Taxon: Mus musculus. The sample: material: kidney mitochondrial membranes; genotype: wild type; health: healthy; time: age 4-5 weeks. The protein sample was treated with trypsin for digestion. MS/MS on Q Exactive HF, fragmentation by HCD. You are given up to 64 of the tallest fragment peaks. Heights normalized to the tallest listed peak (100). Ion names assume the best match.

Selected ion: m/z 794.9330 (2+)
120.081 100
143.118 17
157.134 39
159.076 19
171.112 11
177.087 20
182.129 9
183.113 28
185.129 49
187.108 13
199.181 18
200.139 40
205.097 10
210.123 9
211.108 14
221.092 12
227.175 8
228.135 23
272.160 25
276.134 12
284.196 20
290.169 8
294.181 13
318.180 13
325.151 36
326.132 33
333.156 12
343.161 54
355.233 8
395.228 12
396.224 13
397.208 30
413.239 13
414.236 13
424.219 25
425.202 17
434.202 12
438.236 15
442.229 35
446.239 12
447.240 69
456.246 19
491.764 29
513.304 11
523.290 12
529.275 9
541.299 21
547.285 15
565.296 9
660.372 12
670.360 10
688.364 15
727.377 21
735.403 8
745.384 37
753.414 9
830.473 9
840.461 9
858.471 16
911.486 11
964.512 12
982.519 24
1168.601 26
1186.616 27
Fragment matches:
177.087	y2
290.169	y3
735.403	y8
228.135	b2
343.161	b3
442.229	b4
753.414	b7
911.486	b9
982.519	b10
1186.616	b12
159.076	y2-H2O
272.160	y3-H2O
660.372	y7-H2O
210.123	b2-H2O
211.108	b2-NH3
325.151	b3-H2O
326.132	b3-NH3
424.219	b4-H2O
425.202	b4-NH3
964.512	b10-H2O
1168.601	b12-H2O
200.139	a2
414.236	a4
143.118	internal GI-CO
157.134	internal LA-CO
171.112	internal GI
185.129	internal LA
199.181	internal IL-CO
205.097	internal FG
227.175	internal IL
276.134	internal GAF
284.196	internal GIL
318.180	internal FGI
333.156	internal GAFG
355.233	internal GILA
413.239	internal PTLT
541.299	internal PTLTGA
120.081	imm. F
First choice: QVDVPTLTGAFGILAS
Probability: 99%
Runners-up: n/a
Modified residues: none; Calculated mass: 1587.8508 Da; Explained intensity: 65%; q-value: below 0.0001; Organism: Mus musculus